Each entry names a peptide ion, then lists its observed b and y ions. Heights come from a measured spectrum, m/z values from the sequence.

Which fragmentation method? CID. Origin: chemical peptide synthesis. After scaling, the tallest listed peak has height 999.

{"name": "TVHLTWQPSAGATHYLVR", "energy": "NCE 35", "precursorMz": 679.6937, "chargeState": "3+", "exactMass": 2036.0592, "peaks": [[793.907,999,"y14 2+"],[586.315,616,"y11 2+"],[850.449,459,"y15 2+"],[743.383,366,"y13 2+"],[1171.622,278,"y11"],[338.182,242,"b3"],[866.452,228,"b7"],[918.979,192,"y16 2+"],[916.500,170,"y8"],[552.314,148,"b5"],[451.266,132,"b4"],[788.441,107,"y6"],[650.344,94,"y12 2+"],[550.335,83,"y4"],[744.373,83,"b14 2+"],[987.537,73,"y9"],[687.394,72,"y5"],[931.981,71,"b17 2+"],[738.393,62,"b6"],[458.754,58,"y8 2+"],[394.724,50,"y6 2+"],[387.271,49,"y3"],[494.272,49,"y9 2+"],[859.478,46,"y7"],[882.447,42,"b16 2+"],[625.320,35,"b12 2+"],[1074.569,34,"y10"],[344.200,33,"y5 2+"],[825.905,29,"b15 2+"],[1050.537,24,"b9"],[561.291,24,"b10 2+"],[430.243,23,"y7 2+"],[525.772,22,"b9 2+"],[537.788,20,"y10 2+"],[589.801,20,"b11 2+"],[274.187,19,"y2"],[1121.574,15,"b10"],[482.256,11,"b8 2+"],[1249.632,9,"b12"],[968.513,8,"y17 2+"],[226.137,7,"b4 2+"],[201.123,6,"b2"],[1299.680,5,"y12"],[963.505,4,"b8"],[1178.595,4,"b11"],[1485.760,1,"y13"],[1350.680,1,"b13"]]}

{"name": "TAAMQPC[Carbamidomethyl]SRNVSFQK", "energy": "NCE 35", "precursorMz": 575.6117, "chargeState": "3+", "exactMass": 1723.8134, "peaks": [[776.872,999,"y13 2+"],[611.803,310,"y10 2+"],[741.353,298,"y12 2+"],[675.833,193,"y11 2+"],[563.277,96,"y9 2+"],[503.228,55,"b5"],[812.390,53,"y14 2+"],[509.272,53,"y4"],[244.129,42,"b3"],[483.262,38,"y8 2+"],[559.247,36,"b10 2+"],[375.170,33,"b4"],[789.861,32,"b14 2+"],[173.092,31,"b2"],[608.782,19,"b11 2+"],[722.383,13,"y6"],[608.340,12,"y5"],[1003.445,11,"b9"],[502.226,10,"b9 2+"],[652.298,9,"b12 2+"],[600.281,7,"b6"],[422.240,6,"y3"],[760.312,5,"b7"],[878.484,4,"y7"],[965.516,2,"y8"],[847.344,2,"b8"],[275.171,1,"y2"]]}

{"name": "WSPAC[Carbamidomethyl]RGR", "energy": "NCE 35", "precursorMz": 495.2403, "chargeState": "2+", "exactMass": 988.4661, "peaks": [[358.685,999,"y6 2+"],[402.201,313,"y7 2+"],[716.362,190,"y6"],[602.239,97,"b5"],[274.119,85,"b2"],[815.362,67,"b7"],[175.119,60,"y1"],[442.208,57,"b4"],[619.309,56,"y5"],[232.140,46,"y2"],[548.272,44,"y4"],[371.171,38,"b3"],[758.340,34,"b6"],[408.185,33,"b7 2+"],[388.242,29,"y3"],[803.394,27,"y7"],[310.158,24,"y5 2+"],[379.674,11,"b6 2+"]]}